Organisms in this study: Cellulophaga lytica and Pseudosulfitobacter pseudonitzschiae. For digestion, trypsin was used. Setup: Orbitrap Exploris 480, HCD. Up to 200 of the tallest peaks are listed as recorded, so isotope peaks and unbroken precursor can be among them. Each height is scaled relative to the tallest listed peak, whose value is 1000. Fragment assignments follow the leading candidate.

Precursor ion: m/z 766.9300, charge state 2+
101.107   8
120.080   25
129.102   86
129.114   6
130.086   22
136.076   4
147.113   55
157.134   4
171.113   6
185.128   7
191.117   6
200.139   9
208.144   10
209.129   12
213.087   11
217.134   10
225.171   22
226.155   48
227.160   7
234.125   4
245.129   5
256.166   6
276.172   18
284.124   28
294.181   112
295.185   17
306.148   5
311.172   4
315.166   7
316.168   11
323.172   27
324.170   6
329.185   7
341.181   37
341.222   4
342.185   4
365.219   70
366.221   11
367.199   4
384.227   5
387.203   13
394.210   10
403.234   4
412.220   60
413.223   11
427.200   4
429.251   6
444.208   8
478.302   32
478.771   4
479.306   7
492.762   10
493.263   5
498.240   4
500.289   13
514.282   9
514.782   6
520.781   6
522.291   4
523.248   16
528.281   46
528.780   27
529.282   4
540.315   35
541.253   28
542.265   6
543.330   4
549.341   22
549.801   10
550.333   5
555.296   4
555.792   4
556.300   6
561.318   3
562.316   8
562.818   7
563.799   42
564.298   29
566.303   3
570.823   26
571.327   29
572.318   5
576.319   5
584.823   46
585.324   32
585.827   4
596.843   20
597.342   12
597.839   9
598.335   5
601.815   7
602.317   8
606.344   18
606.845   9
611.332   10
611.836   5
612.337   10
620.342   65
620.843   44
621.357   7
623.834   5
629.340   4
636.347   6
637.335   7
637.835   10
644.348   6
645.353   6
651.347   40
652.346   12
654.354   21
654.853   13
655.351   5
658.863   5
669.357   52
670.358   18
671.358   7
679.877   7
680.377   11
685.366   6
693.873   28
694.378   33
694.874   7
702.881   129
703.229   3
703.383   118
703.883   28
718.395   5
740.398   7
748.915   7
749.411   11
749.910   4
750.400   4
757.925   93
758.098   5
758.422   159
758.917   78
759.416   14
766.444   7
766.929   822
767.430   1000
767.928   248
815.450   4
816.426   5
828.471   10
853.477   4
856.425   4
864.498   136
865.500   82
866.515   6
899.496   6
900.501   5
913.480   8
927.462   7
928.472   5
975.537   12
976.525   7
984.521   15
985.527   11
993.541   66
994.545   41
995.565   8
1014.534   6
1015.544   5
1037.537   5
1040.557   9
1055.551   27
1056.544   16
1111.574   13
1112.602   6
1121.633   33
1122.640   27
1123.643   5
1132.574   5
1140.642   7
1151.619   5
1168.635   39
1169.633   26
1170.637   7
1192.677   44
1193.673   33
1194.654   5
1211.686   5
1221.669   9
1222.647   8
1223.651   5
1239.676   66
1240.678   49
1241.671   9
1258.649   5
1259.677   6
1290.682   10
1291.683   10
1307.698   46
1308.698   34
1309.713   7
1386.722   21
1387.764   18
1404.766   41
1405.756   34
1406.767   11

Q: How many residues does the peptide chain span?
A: 14 residues long.

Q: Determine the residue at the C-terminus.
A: K, that is, lysine.

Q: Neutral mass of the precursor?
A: 1531.845 Da, where the mass equals 2 times (m/z − 1.00728).

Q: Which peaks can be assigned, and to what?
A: prec^2 isotope = 767.430, prec^2 = 766.929, prec^2 2nd isotope = 767.928, prec-H2O^2 isotope = 758.422, y8 = 864.498, y13^2 = 702.881, y13^2 isotope = 703.383, y2 = 294.181, prec-H2O^2 = 757.925, y1-H2O = 129.102, y8 isotope = 865.500, y3 = 365.219, y9 = 993.541, b12 = 1239.676, b12^2 = 620.342, b4 = 412.220, y1 = 147.113, b6 = 669.357, b12 isotope = 1240.678, b2 = 226.155, b10^2 = 528.281, b11^2 = 584.823, y12 = 1307.698, b12^2 isotope = 620.843, y11 = 1192.677, y9 isotope = 994.545, y13 = 1404.766, b6-H2O = 651.347, b11 = 1168.635, b3 = 341.181, b5 = 540.315, y12 isotope = 1308.698, b13^2 isotope = 694.378, y11 isotope = 1193.673, y10 = 1121.633, b11^2 isotope = 585.324, y4 = 478.302, int PFAALA = 571.327, b13^2 = 693.873, int PDA = 284.124, y13^2 2nd isotope = 703.883, b10 = 1055.551, b10^2 isotope = 528.780, b3-H2O = 323.172, y10 isotope = 1122.640, b11 isotope = 1169.633, Imm-F = 120.080, y5 = 549.341, y1-NH3 = 130.086, y12^2 = 654.354, y11^2 = 596.843, y2-H2O = 276.172, b6 isotope = 670.358, y2 isotope = 295.185, b9 = 984.521, int PFAAL = 500.289, int PFAA = 387.203, y12^2 isotope = 654.853, y11^2 isotope = 597.342, b6-H2O isotope = 652.346, y9-H2O = 975.537, b2-NH3 = 209.129, b9 isotope = 985.527, int PFA = 316.168, b4 isotope = 413.223, y3 isotope = 366.221, int PD = 213.087, b4-H2O = 394.210, b12-H2O^2 = 611.332, b9^2 = 492.762, y12-NH3 isotope = 1291.683, y12-NH3 = 1290.682, b2-H2O = 208.144, int PF-CO = 217.134, b12 2nd isotope = 1241.671, int AK = 200.139, b12-H2O = 1221.669, y11^2 2nd isotope = 597.839, int DAKE = 444.208, b12-NH3 = 1222.647, b8 = 913.480, a1 = 101.107, y4 isotope = 479.306, int AL = 185.128, b2 isotope = 227.160, b11 2nd isotope = 1170.637, b6 2nd isotope = 671.358, a11 = 1140.642, int AKE = 329.185, int DAK = 315.166, b13^2 2nd isotope = 694.874, int AAL = 256.166, y12-H2O^2 = 645.353, b13-NH3^2 = 685.366, b9^2 isotope = 493.263, b10-H2O = 1037.537, y10 2nd isotope = 1123.643, y7^2 = 384.227, int PF = 245.129, y12^2 2nd isotope = 655.351, b11-NH3 = 1151.619, b12-H2O^2 isotope = 611.836, a12 = 1211.686, b12-NH3 isotope = 1223.651, int FAAL = 403.234, b3 isotope = 342.185, int AL-CO = 157.134, b11^2 2nd isotope = 585.827, int AKE-H2O = 311.172, b10^2 2nd isotope = 529.282, y10^2 = 561.318

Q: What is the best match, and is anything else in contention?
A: KPDAKEPFAALAFK
P(correct): 0.99

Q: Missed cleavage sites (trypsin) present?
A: The enzyme failed to cut after K5, giving a count of 1.

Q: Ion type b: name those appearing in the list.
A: b2, b3, b4, b5, b6, b8, b9, b10, b11, b12 and b13.

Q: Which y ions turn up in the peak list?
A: y1, y2, y3, y4, y5, y7, y8, y9, y10, y11, y12 and y13.